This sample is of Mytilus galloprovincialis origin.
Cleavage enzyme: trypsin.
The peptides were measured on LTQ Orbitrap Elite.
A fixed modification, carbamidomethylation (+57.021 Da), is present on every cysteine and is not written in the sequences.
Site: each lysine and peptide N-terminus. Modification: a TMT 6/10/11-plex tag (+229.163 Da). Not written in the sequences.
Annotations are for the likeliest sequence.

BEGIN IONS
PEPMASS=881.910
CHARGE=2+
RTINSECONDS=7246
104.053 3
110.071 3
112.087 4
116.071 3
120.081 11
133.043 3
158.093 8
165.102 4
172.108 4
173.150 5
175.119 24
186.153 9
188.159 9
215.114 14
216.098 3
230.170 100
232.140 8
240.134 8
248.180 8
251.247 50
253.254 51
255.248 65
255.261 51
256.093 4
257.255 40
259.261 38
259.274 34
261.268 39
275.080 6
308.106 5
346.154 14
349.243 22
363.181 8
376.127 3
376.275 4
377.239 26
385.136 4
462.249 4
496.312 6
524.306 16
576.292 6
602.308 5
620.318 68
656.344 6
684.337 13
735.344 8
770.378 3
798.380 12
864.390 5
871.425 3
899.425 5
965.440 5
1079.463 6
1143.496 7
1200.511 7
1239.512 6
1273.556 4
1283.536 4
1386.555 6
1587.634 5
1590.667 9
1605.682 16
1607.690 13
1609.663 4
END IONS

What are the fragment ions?
175.119 = y1; 232.140 = y2; 363.181 = y3; 462.249 = y4; 620.318 = y6; 735.344 = y7; 864.390 = y8; 965.440 = y9; 1239.512 = y11; 377.239 = b1; 524.306 = b2; 684.337 = b3; 798.380 = b4; 899.425 = b5; 1143.496 = b7; 1200.511 = b8; 158.093 = y1-NH3; 215.114 = y2-NH3; 346.154 = y3-NH3; 602.308 = y6-H2O; 349.243 = a1; 496.312 = a2; 656.344 = a3; 376.127 = int(CNT); 104.053 = imm. M; 112.087 = imm. R-NH3; 120.081 = imm. F; 133.043 = imm. C(cam); 230.170 = cleaved tag

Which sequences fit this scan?
FFCNTEDGTVMGR
Confidence: near certain, 99%

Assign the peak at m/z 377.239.
m/z 377.239 is b1: the first residue (F), charge 1+.

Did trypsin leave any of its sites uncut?
No site was missed.

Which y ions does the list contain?
y1, y2, y3, y4, y6, y7, y8, y9 and y11.